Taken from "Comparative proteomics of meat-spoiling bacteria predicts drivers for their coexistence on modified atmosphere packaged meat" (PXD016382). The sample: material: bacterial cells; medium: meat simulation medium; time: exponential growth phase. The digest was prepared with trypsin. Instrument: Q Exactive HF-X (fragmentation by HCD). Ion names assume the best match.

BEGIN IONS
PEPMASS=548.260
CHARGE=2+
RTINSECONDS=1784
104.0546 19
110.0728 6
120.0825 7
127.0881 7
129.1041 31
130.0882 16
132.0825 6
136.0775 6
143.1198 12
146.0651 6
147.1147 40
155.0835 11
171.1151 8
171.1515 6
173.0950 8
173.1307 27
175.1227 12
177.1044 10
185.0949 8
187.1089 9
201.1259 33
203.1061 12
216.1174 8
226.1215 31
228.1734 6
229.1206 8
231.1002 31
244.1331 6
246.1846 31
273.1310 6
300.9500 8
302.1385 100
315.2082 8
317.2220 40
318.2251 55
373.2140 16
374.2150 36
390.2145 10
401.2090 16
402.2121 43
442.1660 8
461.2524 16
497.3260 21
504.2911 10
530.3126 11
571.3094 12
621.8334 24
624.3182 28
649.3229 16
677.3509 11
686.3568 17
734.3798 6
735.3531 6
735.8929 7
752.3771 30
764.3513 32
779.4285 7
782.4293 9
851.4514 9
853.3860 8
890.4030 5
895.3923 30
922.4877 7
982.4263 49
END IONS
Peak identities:
ion	m/z
y9	982.4263
y1	147.1147
b2	201.1259
y7	764.3513
y1-H2O	129.1041
y8	895.3923
a2	173.1307
Imm-M	104.0546
y1-NH3	130.0882
y6	649.3229
y2-H2O	244.1331
Candidate: ISMDTTNADK - near certain
Monoisotopic mass: 1094.4914 Da; Explained intensity: 26%; Backbone bonds with an ion: 5 of 9; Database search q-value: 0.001; Observed mass: 1094.505 Da; Cleavage: one end was not made by the enzyme